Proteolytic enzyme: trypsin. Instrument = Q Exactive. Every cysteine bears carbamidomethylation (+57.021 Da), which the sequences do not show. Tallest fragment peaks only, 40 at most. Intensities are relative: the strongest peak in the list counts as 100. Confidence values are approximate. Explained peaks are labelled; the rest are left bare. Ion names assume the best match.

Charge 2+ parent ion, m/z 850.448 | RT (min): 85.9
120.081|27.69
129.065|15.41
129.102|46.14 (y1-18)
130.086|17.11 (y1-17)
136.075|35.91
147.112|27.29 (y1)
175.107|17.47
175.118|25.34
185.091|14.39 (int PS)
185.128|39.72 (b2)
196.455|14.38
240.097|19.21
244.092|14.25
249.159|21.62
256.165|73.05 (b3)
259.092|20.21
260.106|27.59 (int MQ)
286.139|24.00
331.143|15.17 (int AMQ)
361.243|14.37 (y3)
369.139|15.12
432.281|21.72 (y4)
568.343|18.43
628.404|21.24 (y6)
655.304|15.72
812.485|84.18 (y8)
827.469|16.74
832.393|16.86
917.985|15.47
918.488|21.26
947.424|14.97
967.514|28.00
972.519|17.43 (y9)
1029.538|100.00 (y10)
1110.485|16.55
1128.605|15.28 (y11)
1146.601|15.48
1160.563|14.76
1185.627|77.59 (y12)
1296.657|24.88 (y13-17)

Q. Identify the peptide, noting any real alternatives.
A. LAAMQGVGCPSPVATLK
Reliability: 0.99
Also possible: -